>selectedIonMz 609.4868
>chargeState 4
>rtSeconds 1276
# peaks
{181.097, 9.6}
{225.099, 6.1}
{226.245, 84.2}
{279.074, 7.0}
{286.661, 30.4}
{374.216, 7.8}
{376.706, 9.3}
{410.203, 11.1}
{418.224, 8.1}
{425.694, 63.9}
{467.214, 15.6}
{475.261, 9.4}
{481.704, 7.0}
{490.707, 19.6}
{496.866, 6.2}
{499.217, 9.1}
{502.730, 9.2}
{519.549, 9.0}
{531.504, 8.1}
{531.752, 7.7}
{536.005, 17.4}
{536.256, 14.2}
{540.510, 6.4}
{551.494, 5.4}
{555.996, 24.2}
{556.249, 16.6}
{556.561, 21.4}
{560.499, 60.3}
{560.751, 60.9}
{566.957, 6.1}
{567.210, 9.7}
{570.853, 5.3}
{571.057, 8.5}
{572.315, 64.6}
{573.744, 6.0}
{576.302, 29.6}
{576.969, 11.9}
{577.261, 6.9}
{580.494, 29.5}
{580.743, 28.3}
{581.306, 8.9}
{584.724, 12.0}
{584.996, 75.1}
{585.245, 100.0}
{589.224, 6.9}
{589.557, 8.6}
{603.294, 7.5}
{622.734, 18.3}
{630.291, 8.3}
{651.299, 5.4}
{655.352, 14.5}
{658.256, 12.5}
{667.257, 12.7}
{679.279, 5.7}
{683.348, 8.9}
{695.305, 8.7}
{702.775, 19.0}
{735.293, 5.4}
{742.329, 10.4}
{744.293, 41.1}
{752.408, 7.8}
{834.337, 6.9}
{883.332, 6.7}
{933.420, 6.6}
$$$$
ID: HSHHHS(+79.97)SSTPSAAT(+79.97)PT(+79.97)PTAGAR
Confidence: unlikely, 25%
Lower-ranked matches: HSHHHSSST(+79.97)PSAAT(+79.97)PT(+79.97)PTAGAR (unlikely, 25%); HSHHHSS(+79.97)STPSAAT(+79.97)PT(+79.97)PTAGAR (unlikely, 20%); HSHHHSSS(+79.97)TPSAAT(+79.97)PT(+79.97)PTAGAR (unlikely, 15%)
Same sequence; the site is what is uncertain.
Precursor neutral mass: 2433.918 Da
Fragment matches (first sequence): 374.216: y4, 475.261: y5, 572.315: y6, 286.661: y6^2, 425.694: y8^2, 679.279: y13^2, 225.099: b2, 499.217: b4, 667.257: b12^2, 702.775: b13^2, 655.352: y7-H3PO4, 752.408: y8-H3PO4, 376.706: y8-H3PO4^2, 933.420: y9-H3PO4, 467.214: y9-H3PO4^2, 502.730: y10-H3PO4^2, 630.291: y13-H3PO4^2, 490.707: b9-H3PO4^2, 622.734: b11-H2O^2, 658.256: b12-H2O^2, 744.293: b14-H3PO4^2, 883.332: b16-H3PO4^2, 584.996: parent-H3PO4^4, 585.245: parent-H3PO4^4 M+1

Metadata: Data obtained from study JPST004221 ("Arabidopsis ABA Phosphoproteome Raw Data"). The biological source of the sample is Arabidopsis thaliana. Recorded for this sample: strain: Col-0; genotype: wild type; material: root; treatment: abscisic acid (ABA); dose: 50 µM; time: 0 min; extract: phosphopeptide enrichment (HAMMOC). Protease for the digest: trypsin. The peptide ions were fragmented by HCD; the mass spectrometer was Q Exactive.